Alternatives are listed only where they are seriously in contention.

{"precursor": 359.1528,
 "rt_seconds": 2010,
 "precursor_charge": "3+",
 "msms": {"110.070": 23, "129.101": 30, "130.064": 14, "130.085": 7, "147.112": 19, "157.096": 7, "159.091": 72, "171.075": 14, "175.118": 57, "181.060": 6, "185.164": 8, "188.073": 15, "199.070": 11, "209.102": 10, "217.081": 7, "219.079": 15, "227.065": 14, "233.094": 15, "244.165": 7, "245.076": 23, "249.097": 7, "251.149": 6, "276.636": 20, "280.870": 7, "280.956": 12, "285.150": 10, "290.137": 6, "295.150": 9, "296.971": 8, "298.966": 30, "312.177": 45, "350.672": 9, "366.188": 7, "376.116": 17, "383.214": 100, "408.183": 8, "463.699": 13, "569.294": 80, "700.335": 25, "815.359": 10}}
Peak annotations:
- 175.12: y1 +R
- 312.18: y2 +H
- 383.21: y3 +A
- 569.29: y4 +W
- 285.15: y4^2+
- 700.34: y5 +M
- 350.67: y5^2+
- 815.36: y6 +D
- 408.18: y6^2+
- 376.12: b3 +MED
- 295.15: y2-17
- 366.19: y3-17
- 276.64: y4-17^2+
- 463.70: y7-18^2+
- 233.09: a2
- 209.10: int. AH
- 217.08: int. ED-28
- 227.07: int. ED-18
- 245.08: int. ED
- 110.07: imm(H)
- 159.09: imm(W)
Call: MEDMWAHR 0.99
Modifications: none | Calculated mass: 1074.4375 Da | Intensity explained: 71% | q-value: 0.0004 | Observed mass: 1074.437 Da

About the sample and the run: Organisms in this study: Yarrowia lipolytica and Rhodotorula toruloides. Experimental condition: strain: IFO0880; material: cells; method: label-free data-dependent acquisition, Orbitrap Fusion Lumos. The protease here was trypsin. MS/MS fragmentation: HCD.